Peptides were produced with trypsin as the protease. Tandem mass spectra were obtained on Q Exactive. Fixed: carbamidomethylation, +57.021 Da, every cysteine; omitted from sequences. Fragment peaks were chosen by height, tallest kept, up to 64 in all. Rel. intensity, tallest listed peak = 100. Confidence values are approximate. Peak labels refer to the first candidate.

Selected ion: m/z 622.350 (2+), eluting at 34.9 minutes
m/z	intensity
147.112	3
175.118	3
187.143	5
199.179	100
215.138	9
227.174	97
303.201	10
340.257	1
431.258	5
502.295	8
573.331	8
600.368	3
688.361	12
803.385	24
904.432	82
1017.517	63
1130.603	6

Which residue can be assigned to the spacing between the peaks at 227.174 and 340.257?
The gap is 113.083, which matches leucine or isoleucine (L/I), residue mass 113.084.

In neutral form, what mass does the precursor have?
M = (m/z − 1.00728) × 2 = 1242.685 Da.

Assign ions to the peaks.
147.112 [y1]; 187.143 [internal IT-CO]; 199.179 [a2]; 215.138 [internal IT]; 227.174 [b2]; 303.201 [y3]; 340.257 [b3]; 431.258 [y4]; 502.295 [y5]; 573.331 [y6]; 688.361 [y7]; 803.385 [y8]; 904.432 [y9]; 1017.517 [y10]; 1130.603 [y11]

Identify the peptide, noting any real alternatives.
ILITDDAAQGVK
Reliability: 99%